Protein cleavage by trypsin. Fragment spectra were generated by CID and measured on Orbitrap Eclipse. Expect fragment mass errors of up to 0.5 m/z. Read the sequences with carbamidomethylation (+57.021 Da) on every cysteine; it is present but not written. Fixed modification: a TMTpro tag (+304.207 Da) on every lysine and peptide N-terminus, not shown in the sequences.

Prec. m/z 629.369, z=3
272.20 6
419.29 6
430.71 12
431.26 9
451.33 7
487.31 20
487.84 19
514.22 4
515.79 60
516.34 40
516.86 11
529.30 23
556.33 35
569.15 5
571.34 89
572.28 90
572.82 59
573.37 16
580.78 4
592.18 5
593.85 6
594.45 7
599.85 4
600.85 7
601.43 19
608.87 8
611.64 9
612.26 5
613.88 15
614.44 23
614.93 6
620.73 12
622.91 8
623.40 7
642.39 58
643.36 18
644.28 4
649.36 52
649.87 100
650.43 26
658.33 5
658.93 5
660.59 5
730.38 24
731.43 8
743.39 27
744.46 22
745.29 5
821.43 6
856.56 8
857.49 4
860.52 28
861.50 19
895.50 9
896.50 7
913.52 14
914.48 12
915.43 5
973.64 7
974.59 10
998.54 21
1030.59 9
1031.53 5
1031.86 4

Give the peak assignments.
{"571.34": "y5", "642.39": "y6", "743.39": "y7", "913.52": "y9", "660.59": "b3", "860.52": "b5", "973.64": "b6", "487.31": "b6(2+)", "1030.59": "b7", "515.79": "b7(2+)", "572.28": "b8(2+)", "622.91": "b9(2+)", "658.33": "b10(2+)", "895.50": "y9-H2O", "529.30": "b2-H2O", "649.36": "b10-H2O(2+)", "613.88": "y12(2+) or b9-H2O(2+)", "856.56": "y8 or b14(2+)", "643.36": "y6 isotope", "861.50": "b5 isotope", "1031.53": "b7 isotope"}

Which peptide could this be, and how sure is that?
EILAEIGLTAPDIAR
Match confidence: confident

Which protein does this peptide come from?
1-deoxy-D-xylulose-5-phosphate synthase (dxs, A0A291QIA1), residues 600 to 614.